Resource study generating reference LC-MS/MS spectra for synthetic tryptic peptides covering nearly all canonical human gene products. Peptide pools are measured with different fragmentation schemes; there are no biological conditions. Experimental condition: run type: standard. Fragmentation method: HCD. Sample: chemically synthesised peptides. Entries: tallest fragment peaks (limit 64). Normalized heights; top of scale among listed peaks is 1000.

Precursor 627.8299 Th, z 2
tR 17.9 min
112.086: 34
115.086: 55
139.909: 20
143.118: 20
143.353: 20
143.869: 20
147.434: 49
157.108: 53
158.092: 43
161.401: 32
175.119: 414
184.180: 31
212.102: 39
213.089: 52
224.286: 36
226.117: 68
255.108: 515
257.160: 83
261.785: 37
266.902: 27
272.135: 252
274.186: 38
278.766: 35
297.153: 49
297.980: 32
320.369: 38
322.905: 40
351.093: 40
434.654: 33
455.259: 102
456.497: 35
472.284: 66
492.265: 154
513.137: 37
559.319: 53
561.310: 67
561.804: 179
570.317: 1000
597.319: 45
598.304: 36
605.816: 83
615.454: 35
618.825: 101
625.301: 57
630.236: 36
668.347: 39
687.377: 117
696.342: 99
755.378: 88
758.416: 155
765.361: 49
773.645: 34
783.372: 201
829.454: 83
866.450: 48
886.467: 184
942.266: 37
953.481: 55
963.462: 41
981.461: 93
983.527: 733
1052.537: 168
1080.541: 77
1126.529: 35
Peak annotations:
- y1, 175.119
- y2, 274.186
- y4, 472.284
- y5, 559.319
- y7, 687.377
- y8, 758.416
- y9, 829.454
- y10, 886.467
- y11, 983.527
- y11^2, 492.265
- y12^2, 570.317
- b2, 272.135
- b7, 625.301
- b8, 696.342
- b9, 783.372
- b11, 981.461
- b12, 1080.541
- y1-H2O, 157.108
- y1-NH3, 158.092
- y2-NH3, 257.160
- y4-NH3, 455.259
- y12-H2O^2, 561.310
- y12-NH3^2, 561.804
- b2-NH3, 255.108
- b9-H2O, 765.361
- b11-H2O, 963.462
- a8, 668.347
- a9, 755.378
- a11, 953.481
- p-H2O^2, 618.825
- internal PGA, 226.117
- internal PGAA, 297.153
- imm. R-NH3, 112.086
Top hit: DRPGAAGASPTVR 99%
Mods: none | Chemical formula: C51H87N19O18 | Intensity explained: 81% | Measured neutral mass: 1253.645 Da | Residues the ladder does not order: P10-T11